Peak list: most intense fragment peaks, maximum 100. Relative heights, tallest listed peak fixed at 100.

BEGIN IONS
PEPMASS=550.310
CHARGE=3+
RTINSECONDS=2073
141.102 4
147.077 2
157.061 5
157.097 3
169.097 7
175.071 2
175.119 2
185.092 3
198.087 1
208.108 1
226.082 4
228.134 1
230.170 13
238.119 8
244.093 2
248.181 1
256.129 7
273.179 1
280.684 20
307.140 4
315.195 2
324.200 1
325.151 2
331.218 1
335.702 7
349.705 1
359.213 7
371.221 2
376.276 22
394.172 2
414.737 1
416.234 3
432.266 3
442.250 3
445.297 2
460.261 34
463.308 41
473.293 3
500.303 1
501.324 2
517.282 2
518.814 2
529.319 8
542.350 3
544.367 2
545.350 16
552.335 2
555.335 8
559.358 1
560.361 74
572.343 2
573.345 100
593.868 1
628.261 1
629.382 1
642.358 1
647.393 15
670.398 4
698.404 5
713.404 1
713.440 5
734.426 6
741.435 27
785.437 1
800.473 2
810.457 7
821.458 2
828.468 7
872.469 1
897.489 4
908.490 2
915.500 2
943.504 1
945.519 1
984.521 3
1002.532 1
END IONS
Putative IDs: {"[TMT6plex]-ETIPASSSSPSK[TMT6plex]": 0.99}
Chemical formula: C65[13C]8H123N15[15N]2O25
Share of listed intensity explained: 86%
Bond coverage: 11 of 11
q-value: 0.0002
Taxon: Drosophila melanogaster
Residues whose order the peaks leave open: none
What each peak is: 141.102: int. PA-CO, 147.077: int. SS-CO, 157.061: int. SS-H2O, 157.097: int. SP-CO, 169.097: int. PA, 175.071: int. SS, 185.092: int. SP, 230.170: intact tag, 238.119: int. PAS-H2O, 256.129: int. PAS, 280.684: y3 2+, 315.195: y4-H2O 2+, 324.200: y4 2+, 331.218: a1, 359.213: b1, 376.276: y1, 432.266: a2, 442.250: b2-H2O, 445.297: y2-H2O, 460.261: b2, 463.308: y2, 542.350: y3-H2O, 545.350: a3, 555.335: b3-H2O, 560.361: y3, 573.345: b3, 629.382: y4-H2O, 647.393: y4, 670.398: b4, 713.440: a5, 734.426: y5, 741.435: b5, 800.473: a6, 810.457: b6-H2O, 821.458: y6, 828.468: b6, 897.489: b7-H2O, 908.490: y7, 915.500: b7, 984.521: b8-H2O, 1002.532: b8

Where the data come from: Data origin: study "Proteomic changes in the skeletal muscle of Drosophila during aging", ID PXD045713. The sample originates from Drosophila melanogaster. Conditions of this sample: run type: fraction series; strain: w1118; material: thorax (skeletal muscle), male; mixed conditions: age 1 week and 8 weeks; fraction: 9. Digestion: trypsin. The measurements used Orbitrap Fusion as the mass spectrometer and HCD for fragmentation.